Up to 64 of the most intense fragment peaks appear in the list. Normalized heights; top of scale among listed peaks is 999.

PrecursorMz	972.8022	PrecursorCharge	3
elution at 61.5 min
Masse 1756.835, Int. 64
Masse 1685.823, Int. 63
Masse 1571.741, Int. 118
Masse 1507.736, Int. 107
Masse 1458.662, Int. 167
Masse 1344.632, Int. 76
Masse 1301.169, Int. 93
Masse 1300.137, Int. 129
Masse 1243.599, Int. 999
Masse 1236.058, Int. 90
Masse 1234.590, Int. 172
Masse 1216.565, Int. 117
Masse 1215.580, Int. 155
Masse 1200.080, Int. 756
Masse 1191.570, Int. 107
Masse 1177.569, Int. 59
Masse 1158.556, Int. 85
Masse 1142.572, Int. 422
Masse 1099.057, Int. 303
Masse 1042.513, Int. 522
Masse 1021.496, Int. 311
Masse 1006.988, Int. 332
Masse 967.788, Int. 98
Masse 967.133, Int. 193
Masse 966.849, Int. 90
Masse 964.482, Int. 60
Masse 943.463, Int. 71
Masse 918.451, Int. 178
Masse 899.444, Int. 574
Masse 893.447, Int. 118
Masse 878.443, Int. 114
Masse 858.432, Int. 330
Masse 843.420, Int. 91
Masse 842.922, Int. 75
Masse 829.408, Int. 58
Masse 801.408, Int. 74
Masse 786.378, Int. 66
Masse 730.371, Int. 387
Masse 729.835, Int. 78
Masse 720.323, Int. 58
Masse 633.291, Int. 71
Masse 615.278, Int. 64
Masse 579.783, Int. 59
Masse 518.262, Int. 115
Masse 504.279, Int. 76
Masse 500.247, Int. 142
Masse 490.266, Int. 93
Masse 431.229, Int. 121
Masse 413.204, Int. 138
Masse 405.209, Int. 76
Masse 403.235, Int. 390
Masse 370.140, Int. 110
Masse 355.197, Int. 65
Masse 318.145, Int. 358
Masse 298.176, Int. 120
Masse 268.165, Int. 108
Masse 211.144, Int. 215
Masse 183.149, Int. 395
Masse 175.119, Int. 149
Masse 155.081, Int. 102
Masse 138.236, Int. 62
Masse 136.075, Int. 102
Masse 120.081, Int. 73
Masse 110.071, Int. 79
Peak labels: y24^2+ 1243.599; y23^2+ 1200.080; y26^3+ 899.444; y20^2+ 1042.513; y22^2+ 1142.572; PL-28 internal 183.149; a4 403.235; y6 730.371; b3 318.145; y19^2+ 1006.988; y8 858.432; y9 1021.496; y21^2+ 1099.057; PL internal 211.144; precursor-17^3+ 967.133; y27^3+ 918.451; y24-18^2+ 1234.590; y13 1458.662; y11 1215.580; y1 175.119; b5-18 500.247; PLSN(+0.98) internal 413.204; y25^2+ 1300.137; b4 431.229; PLS internal 298.176; y14 1571.741; b5 518.262; y16^2+ 878.443; GPL internal 268.165; y23-17^2+ 1191.570; GP internal 155.081; Y immonium 136.075; a5 490.266; y15^2+ isotope 843.420; y10 1158.556; H immonium 110.071; y13^2+ 729.835; y4 504.279; y3 405.209; y12 1344.632; y15^2+ 842.922; y7 801.408; b6 633.291; y14^2+ 786.378; GPLS internal 355.197; b6-18 615.278; y10^2+ 579.783; b7 720.323
Putative peptide: YGPLSN(+0.98)SIAAGEALLNEGHYGAPEVTER
Reliability: firm, 99%
Mods: deamidation on N6 | Molecular formula: C127H194N34O45 | Share of listed intensity explained: 88% | Backbone bonds with an ion: 23 of 27 | Neutral mass: 2915.385 Da | Stretches of unproven order: A10-E12, P23-E24, T26-E27

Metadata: The sample under study is from Scophthalmus maximus. Sample details: material: liver lipid droplets; time: 48 hours post-injection; treatment: PBS injection (control). Enzymatic digestion was performed using trypsin. Acquired on Q Exactive HF with HCD.